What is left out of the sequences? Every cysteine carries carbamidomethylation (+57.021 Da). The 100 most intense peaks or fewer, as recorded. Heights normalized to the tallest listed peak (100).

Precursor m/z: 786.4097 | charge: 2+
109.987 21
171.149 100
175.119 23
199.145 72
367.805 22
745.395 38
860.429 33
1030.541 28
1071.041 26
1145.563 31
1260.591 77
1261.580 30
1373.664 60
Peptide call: VVLDDK(+42.01)DYFLFR - 0.99
Mass error: +1.1 ppm
Neutral mass: 1570.805 Da
Marked peaks:
171.149  a2
175.119  y1
199.145  b2
745.395  y5
860.429  y6
1030.541  y7
1145.563  y8
1260.591  y9
1373.664  y10

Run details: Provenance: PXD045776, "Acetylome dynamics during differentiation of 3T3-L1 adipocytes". This sample is of Mus musculus origin. Recorded for this sample: strain: 3T3-L1; material: differentiating adipocyte cells; extract: acetyl-lysine peptide immunoaffinity enrichment. Protease for the digest: trypsin. Instrument: Q Exactive HF.